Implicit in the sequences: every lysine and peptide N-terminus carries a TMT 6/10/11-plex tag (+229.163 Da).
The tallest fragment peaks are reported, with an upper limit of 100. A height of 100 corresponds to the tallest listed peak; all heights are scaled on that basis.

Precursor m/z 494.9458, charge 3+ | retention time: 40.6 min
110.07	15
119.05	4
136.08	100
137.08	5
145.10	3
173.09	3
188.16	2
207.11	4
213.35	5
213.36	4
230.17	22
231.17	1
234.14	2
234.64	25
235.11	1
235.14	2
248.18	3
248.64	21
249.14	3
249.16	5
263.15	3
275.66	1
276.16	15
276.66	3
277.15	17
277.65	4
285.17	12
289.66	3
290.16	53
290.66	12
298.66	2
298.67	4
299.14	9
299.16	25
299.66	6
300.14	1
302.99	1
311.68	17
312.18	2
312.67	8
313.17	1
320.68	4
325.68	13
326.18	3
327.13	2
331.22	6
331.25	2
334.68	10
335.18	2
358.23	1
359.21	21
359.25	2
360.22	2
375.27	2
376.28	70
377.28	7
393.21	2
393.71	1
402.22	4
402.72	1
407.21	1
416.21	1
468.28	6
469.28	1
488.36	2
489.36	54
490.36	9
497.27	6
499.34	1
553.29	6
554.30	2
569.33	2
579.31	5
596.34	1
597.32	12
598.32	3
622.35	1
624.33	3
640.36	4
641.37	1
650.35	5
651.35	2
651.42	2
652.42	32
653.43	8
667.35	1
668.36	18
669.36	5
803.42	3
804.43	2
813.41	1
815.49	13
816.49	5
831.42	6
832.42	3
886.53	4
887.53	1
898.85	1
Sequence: EEPFVFEK
Certainty: 0.50
Runners-up: anything else (0.50)
Observed mass: 1481.816 Da
Labelled peaks: 331.22 a(1), 359.21 b(1), 376.28 y(1), 377.28 y(1)+i, 652.42 y(3), 653.43 y(3)+i, 831.42 b(5), 832.42 b(5)+i

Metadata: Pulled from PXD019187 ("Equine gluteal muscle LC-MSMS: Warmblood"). The sample was obtained from Equus caballus. Conditions of this sample: strain: Warmblood; material: gluteus medius muscle; mixed groups: myofibrillar myopathy and control horses in one TMT10 set; extract: RIPA buffer protein extract, tryptic peptides. The enzyme used for digestion was trypsin. Tandem mass spectra were obtained on Q Exactive HF. Fragment tolerance: 0.5 m/z.